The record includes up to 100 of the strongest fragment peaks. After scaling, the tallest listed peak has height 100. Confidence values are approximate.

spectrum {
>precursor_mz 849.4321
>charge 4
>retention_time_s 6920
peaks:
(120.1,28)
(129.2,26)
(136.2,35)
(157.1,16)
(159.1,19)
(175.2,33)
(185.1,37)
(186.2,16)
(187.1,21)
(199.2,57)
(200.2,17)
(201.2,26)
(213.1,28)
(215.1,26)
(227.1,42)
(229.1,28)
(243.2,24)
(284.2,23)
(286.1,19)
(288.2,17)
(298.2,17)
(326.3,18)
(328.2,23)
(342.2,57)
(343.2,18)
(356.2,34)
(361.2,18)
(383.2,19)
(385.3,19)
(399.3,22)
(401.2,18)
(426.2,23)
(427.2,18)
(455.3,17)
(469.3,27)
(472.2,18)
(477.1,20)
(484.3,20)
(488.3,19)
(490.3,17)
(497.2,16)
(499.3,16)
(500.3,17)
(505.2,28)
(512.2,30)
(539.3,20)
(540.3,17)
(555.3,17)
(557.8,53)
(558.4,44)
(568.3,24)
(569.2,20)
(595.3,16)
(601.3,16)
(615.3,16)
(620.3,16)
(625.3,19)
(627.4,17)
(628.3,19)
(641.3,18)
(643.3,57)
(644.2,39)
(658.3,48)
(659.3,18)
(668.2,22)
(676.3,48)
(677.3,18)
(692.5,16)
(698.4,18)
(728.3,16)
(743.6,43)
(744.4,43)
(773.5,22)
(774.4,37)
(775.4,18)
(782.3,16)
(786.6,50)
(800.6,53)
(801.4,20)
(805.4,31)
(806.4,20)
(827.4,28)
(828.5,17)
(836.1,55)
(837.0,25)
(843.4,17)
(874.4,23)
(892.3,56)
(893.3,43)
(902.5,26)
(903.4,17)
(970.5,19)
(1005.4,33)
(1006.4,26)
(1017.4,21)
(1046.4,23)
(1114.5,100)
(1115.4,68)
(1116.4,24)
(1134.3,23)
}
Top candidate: [+26.0157]-EADYYLNEHLPDIAIVDLGLPDEDGLSLIR - very likely
Modified residues: an acetaldehyde adduct on the N-terminus; Precursor error: +0.4 ppm; Matched intensity: 33%; Backbone bonds with an ion: 17 of 29; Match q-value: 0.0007; Stretches of unproven order: E1-A2, L6-I13, V16-L20
Matched peaks:
mz,ion
175.2,y1
288.2,y2
401.2,y3
488.3,y4
601.3,y5
658.3,y6
773.5,y7
902.5,y8
1017.4,y9
1114.5,y10
557.8,y10 2+
227.1,b2
342.2,b3
505.2,b4
668.2,b5
800.6,b13 2+
836.1,b14 2+
892.3,b15 2+
157.1,y1-H2O
199.2,a2
136.2,imm. Y
659.3,y6 iso1
903.4,y8 iso1
1115.4,y10 iso1

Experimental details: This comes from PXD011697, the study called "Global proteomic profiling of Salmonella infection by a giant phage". Biological source: Salmonella phage SPN3US. Sample conditions: material: cells; medium: M9CA medium with glucose. The protease here was trypsin. Which instrument? Orbitrap Fusion Lumos. The fragment scans are low resolution (about ±0.5 m/z).